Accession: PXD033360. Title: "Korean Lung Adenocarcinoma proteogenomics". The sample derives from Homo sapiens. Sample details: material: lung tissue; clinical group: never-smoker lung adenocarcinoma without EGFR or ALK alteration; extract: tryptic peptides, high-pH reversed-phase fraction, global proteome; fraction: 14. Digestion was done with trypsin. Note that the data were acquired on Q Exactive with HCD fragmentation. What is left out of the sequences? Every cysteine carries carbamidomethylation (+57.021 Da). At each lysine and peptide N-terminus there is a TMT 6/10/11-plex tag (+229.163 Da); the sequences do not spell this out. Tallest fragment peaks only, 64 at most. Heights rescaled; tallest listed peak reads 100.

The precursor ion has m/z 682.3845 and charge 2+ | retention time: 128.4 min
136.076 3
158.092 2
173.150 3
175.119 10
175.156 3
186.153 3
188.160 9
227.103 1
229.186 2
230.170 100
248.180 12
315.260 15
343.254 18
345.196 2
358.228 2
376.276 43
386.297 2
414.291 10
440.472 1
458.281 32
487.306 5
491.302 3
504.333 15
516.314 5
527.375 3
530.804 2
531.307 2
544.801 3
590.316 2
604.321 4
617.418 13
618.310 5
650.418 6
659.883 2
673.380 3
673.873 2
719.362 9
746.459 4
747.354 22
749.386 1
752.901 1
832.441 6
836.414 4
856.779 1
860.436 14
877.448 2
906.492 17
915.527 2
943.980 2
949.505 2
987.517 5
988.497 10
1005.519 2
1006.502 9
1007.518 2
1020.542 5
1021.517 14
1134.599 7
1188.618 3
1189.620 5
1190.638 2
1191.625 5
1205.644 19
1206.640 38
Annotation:
y1: 376.28
y2: 504.33
y3: 617.42
y4: 746.46
y5: 906.49
y6: 1021.52
b1: 343.25
b2: 458.28
b3: 618.31
b4: 747.35
b5: 860.44
b6: 988.50
y2-NH3: 487.31
a1: 315.26
a3: 590.32
a4: 719.36
a5: 832.44
p-H2O²⁺: 673.38
p-NH3²⁺: 673.87
whole tag: 230.17
Ranked matches:
1. LDCELQK, probable
2. IDCELQK, unlikely
Mods: only the fixed ones
Calculated mass: 1362.7583 Da
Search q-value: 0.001
Residues the ladder does not order: none